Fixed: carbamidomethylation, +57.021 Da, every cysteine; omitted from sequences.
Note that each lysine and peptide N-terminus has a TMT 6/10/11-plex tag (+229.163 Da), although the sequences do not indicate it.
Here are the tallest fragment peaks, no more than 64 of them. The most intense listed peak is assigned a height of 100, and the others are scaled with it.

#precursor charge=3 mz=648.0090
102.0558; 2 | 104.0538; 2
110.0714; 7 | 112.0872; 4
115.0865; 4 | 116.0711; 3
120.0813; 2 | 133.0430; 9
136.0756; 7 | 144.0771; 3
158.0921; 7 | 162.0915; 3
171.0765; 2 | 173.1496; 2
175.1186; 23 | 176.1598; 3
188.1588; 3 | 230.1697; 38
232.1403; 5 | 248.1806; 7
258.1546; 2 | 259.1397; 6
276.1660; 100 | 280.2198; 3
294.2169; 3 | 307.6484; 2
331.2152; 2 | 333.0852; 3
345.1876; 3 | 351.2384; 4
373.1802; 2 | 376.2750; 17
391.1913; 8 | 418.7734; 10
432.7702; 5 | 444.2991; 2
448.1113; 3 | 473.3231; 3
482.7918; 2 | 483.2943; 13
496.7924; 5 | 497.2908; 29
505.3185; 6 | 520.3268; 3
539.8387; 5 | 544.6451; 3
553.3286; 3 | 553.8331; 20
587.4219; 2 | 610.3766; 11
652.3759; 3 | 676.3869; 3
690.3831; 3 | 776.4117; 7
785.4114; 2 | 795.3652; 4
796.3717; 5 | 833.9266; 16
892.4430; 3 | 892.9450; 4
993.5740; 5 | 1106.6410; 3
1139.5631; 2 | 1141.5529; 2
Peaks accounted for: 102.0558 (E immonium); 112.0872 (R-17 immonium); 133.0430 (C(cam) immonium); 136.0756 (Y immonium); 158.0921 (y1-17); 175.1186 (y1); 230.1697 (cleaved tag); 258.1546 (y2-18); 259.1397 (y2-17); 276.1660 (y2); 294.2169 (b1^2); 333.0852 (int. CGD); 351.2384 (b2^2); 373.1802 (y3-18); 391.1913 (y3); 432.7702 (b3^2); 448.1113 (int. CGDN(+0.98)); 497.2908 (b4^2); 553.8331 (b5^2); 587.4219 (b1); 610.3766 (b6^2); 690.3831 (b7^2); 776.4117 (b9^2); 833.9266 (b10^2); 993.5740 (b4)
Proposed sequence: KNYELLCGDN(+0.98)TR
Confidence in the match: 99%
PTMs: deamidation on N10; Calculated monoisotopic mass: 1941.0032 Da; Share of listed intensity explained: 66%; Bonds covered: 10 of 11; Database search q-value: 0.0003; Observed mass: 1941.005 Da

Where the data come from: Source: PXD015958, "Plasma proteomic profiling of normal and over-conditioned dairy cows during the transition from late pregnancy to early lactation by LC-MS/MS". The material is from Bos taurus. Sample details: strain: Holstein; material: blood plasma. Protein digestion was performed with trypsin. Run on Q Exactive Plus.